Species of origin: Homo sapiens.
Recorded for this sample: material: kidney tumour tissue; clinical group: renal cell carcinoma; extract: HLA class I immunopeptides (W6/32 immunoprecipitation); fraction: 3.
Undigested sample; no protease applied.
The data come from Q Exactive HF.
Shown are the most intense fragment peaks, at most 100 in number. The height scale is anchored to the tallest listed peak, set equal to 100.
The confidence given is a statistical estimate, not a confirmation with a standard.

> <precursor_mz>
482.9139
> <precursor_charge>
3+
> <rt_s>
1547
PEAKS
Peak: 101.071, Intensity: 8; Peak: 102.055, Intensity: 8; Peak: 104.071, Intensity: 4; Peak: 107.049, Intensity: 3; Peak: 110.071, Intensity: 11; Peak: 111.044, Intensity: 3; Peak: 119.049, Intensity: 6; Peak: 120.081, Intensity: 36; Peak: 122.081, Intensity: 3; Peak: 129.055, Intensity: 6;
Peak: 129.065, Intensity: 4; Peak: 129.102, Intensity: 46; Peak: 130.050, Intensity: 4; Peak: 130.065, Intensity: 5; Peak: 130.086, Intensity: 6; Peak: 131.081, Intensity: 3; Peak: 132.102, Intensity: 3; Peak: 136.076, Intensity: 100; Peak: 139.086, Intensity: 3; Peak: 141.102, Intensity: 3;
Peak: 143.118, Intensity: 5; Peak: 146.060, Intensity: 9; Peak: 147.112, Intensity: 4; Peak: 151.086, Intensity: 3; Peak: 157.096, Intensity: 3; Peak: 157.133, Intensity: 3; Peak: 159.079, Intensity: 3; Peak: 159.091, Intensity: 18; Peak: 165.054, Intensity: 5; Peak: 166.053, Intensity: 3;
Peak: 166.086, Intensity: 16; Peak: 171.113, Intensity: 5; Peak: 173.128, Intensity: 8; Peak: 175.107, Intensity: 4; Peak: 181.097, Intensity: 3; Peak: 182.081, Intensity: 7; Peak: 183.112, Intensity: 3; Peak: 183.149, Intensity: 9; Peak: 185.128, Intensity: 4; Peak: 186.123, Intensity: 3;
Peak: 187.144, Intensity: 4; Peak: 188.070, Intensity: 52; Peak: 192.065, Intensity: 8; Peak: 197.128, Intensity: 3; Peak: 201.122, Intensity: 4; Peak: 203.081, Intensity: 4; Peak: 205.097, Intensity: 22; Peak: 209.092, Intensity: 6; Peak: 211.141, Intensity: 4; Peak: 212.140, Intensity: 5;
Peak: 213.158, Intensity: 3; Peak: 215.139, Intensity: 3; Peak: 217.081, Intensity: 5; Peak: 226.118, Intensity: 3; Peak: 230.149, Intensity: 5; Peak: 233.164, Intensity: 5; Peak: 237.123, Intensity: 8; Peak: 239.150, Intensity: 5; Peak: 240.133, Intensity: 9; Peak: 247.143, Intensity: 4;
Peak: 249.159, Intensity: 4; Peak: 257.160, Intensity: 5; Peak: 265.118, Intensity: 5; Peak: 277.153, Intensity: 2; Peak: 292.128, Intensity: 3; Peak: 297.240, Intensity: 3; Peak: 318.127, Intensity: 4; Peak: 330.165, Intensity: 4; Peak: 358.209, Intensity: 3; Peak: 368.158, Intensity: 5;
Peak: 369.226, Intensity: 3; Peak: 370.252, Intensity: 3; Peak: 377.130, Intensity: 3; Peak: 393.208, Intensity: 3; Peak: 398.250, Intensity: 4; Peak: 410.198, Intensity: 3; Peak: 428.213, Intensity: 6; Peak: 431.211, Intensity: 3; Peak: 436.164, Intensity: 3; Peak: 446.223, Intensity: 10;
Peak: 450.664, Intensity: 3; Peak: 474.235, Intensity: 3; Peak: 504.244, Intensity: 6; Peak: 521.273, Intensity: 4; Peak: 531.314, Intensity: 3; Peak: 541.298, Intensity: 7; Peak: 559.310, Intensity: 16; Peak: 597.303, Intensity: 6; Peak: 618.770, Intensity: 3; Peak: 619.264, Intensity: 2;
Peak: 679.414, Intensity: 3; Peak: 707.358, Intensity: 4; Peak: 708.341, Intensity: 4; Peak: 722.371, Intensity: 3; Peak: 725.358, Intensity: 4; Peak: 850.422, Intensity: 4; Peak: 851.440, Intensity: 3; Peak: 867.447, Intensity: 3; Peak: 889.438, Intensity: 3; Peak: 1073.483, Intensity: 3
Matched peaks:
136.076: imm(Y)
205.097: y1
159.091: b3^2+
559.310: b5
446.223: b4
102.055: imm(E)
101.071: imm(Q)
541.298: b5-H2O
597.303: y4
428.213: b4-H2O
212.140: b2-H2O
368.158: y2
230.149: b2
725.358: y5
850.422: b7
318.127: int TSE
707.358: y5-H2O
521.273: int YQKT
708.341: y5-NH3
330.165: int SEL
358.209: int QKT
531.314: a5
431.211: int TSEL
851.440: b7 isotope
722.371: b6
393.208: int KTY
Ranked matches:
1) KTSELYQKTYW (0.99)
Calculated monoisotopic mass: 1445.7191 Da; Explained intensity: 37%; Bond coverage: 8 of 10; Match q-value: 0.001; Species: Homo sapiens; Precursor neutral mass: 1445.720 Da